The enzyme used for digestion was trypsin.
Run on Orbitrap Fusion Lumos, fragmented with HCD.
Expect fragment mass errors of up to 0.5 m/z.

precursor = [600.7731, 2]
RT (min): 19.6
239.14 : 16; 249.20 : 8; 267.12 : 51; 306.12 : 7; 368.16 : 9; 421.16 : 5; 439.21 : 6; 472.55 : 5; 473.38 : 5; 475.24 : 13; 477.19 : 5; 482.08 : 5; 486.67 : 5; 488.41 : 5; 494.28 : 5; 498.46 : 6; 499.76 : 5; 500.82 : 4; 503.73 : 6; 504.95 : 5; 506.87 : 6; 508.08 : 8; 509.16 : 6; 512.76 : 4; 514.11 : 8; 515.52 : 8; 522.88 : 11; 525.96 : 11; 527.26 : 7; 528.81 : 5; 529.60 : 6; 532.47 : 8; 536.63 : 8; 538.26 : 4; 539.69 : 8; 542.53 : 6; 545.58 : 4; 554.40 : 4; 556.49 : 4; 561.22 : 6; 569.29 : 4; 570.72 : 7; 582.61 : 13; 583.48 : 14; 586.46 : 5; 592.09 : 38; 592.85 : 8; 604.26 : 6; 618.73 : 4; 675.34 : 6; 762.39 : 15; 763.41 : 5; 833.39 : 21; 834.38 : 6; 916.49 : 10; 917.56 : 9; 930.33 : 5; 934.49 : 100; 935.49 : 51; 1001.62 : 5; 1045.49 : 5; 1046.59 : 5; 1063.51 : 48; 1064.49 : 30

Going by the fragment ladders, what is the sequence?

The 2+ precursor at m/z 600.7731 corresponds to a neutral mass of 1199.532 Da.

From the C-terminus, the y series, with water plus one proton (19.018) as its origin:
y ion 475.24: +456.22 = a gap, left open
y ion 604.26: +129.02 = E
y ion 675.34: +71.08 = A
y ion 762.39: +87.05 = S
y ion 833.39: +71.00 = A
y ion 934.49: +101.10 = T
y ion 1063.51: +129.02 = E
Final y -> MH+: 137.03 = H

Beginning at a proton (1.007), read the b ions from the N-terminus:
b2 267.12: +266.11 = a mass that would fit C + Y, or E + H
b3 368.16: +101.04 = T
b4 439.21: +71.05 = A

Partial sequence: HETASAE{456.22}.

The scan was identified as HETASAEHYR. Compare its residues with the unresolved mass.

The gap of 456.22 is HYR, calculated 456.223.
Whole peptide: calculated 1199.532 Da, measured 1199.532.

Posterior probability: 0.99
Ion assignments: 239.14 -> a2; 249.20 -> b2-H2O; 267.12 -> b2; 368.16 -> b3; 421.16 -> b4-H2O; 439.21 -> b4; 475.24 -> y3; 508.08 -> b5-H2O; 569.29 -> a6; 592.09 -> precursor-H2O^2; 604.26 -> y4; 675.34 -> y5; 762.39 -> y6; 763.41 -> y6 iso1; 833.39 -> y7; 834.38 -> y7 iso1; 916.49 -> y8-H2O; 934.49 -> y8; 935.49 -> y8 iso1; 1045.49 -> y9-H2O; 1063.51 -> y9; 1064.49 -> y9 iso1